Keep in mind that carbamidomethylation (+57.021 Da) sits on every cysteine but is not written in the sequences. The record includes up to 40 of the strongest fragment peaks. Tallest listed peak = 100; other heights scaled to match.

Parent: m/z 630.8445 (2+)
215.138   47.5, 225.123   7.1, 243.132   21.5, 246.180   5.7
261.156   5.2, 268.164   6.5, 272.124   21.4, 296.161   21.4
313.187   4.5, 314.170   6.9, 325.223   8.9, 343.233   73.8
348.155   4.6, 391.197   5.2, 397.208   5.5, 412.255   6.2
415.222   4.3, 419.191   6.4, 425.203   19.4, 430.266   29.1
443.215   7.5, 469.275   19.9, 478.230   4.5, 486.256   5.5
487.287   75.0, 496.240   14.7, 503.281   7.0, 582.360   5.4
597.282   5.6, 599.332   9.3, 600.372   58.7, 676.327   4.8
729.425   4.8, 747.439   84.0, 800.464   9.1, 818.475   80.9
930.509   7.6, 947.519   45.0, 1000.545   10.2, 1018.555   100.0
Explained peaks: 246.180 is y2, 343.233 is y3, 430.266 is y4, 487.287 is y5, 600.372 is y6, 747.439 is y7, 818.475 is y8, 947.519 is y9, 1018.555 is y10, 243.132 is b2, 314.170 is b3, 443.215 is b4, 325.223 is y3-H2O, 412.255 is y4-H2O, 469.275 is y5-H2O, 582.360 is y6-H2O, 729.425 is y7-H2O, 800.464 is y8-H2O, 1000.545 is y10-H2O, 225.123 is b2-H2O, 296.161 is b3-H2O, 425.203 is b4-H2O, 496.240 is b5-H2O, 215.138 is a2, 272.124 is internal AEA, 348.155 is internal EAF, 419.191 is internal AEAF
Sequence: EIAEAFLGSPVK
Reliability: 99%
Alternatives: -
Modified residues: none | Elemental formula: C58H93N13O18 | Mass error: -1.4 ppm | Matched intensity: 91% | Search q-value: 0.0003 | Order taken from the database: E1-I2, V11-K12

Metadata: The sample material stems from Arabidopsis thaliana. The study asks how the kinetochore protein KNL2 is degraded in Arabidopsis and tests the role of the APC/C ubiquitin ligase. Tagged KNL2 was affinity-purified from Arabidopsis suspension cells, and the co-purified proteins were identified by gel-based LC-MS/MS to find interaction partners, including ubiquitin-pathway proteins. Recorded for this sample: extract: IgG bead affinity purification, in-gel tryptic digest. The peptides come from proteins digested with trypsin. Instrument for these spectra: maXis.